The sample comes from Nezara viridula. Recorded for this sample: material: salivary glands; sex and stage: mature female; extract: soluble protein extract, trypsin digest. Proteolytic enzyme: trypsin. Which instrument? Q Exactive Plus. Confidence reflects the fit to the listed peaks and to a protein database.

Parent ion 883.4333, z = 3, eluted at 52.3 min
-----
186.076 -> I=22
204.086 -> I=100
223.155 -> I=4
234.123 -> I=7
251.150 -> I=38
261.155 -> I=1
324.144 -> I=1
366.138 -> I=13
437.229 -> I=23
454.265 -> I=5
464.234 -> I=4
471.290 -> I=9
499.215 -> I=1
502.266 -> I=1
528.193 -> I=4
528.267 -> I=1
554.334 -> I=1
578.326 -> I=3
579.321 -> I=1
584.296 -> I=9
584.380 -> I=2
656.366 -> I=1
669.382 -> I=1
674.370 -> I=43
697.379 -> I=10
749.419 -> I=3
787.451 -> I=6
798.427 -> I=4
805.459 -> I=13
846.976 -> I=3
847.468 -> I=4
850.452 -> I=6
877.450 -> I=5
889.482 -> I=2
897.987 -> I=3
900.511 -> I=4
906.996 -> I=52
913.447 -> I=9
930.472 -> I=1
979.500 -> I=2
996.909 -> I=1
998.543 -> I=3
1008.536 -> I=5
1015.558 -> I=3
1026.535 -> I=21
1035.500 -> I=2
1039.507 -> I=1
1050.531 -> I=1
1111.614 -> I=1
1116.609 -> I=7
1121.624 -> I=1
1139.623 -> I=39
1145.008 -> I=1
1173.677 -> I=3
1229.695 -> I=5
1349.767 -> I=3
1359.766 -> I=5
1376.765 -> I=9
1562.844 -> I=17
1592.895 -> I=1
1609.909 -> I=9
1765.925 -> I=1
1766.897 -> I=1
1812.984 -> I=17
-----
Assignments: {"y2 +NK": 261.16, "y4 +PI": 471.29, "y5 +I": 584.38, "y10": 1173.68, "y11 +W": 1359.77, "b2 +IH": 251.15, "b3 +W": 437.23, "b4 +F": 584.30, "b5 +L": 697.38, "b6 +T": 798.43, "b7 +D": 913.45, "b8 +I": 1026.54, "b9 +I": 1139.62, "b11 +PI": 1349.77, "y4-NH3": 454.27, "b8-H2O": 1008.54, "b9-H2O": 1121.62, "a2": 223.16, "a5": 669.38, "a8": 998.54, "ox HexNAc-H2O": 186.08, "ox HexNAc": 204.09, "ox HexHexNAc": 366.14, "ox Hex2HexNAc": 528.19, "Y0 2+": 805.46, "Y1 2+": 907.00, "Y0": 1609.91, "Y1": 1812.98, "int(HW)": 324.14}
Peptide matches:
- IHWFLTDIIPINK carrying about 1038 Da of N-glycan of unsettled composition: very likely
Measured neutral mass: 2647.278 Da